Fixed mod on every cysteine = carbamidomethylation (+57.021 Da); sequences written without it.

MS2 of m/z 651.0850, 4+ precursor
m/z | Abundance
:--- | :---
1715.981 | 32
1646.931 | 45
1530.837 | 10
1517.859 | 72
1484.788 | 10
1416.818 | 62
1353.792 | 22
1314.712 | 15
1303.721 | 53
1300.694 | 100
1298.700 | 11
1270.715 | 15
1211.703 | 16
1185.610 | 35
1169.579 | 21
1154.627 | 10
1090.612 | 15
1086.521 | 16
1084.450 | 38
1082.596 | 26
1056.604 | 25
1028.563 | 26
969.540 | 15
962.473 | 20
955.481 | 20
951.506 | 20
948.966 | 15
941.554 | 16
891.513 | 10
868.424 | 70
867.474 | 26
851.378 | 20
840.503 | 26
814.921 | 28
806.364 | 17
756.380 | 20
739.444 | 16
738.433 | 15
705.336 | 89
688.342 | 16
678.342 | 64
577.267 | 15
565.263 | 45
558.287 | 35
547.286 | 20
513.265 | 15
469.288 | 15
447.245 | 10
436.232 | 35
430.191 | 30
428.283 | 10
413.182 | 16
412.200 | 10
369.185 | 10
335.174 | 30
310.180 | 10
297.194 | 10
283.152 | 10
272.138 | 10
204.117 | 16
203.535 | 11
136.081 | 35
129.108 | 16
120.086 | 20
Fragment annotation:
335.17	y3
412.20	b3-H2O
413.18	b3-NH3
565.26	y5
678.34	y6
705.34	b5
756.38	b12 2+
814.92	y15-H2O 2+
851.38	b6-NH3
867.47	y16 2+
962.47	b16 2+
1303.72	y12
1517.86	y14
First choice: KWDQFYSETLGRPTTLIETMGK
How sure: 0.90
Chemical formula: C117H181N29O36S | Calculated mass: 2600.2945 Da | Mass error: +6.3 ppm | Share of listed intensity explained: 30% | Backbone bonds with an ion: 8 of 21 | Protein match: UDP-glucuronosyltransferase (Ugt2b36, Q3UEP4) | Protein positions: 232-253 | Species: Mus musculus | Measured neutral mass: 2600.311 Da

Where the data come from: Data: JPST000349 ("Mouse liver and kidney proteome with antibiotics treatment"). Sample: Mus musculus. Digestion was done with trypsin. The instrument used was TripleTOF 5600.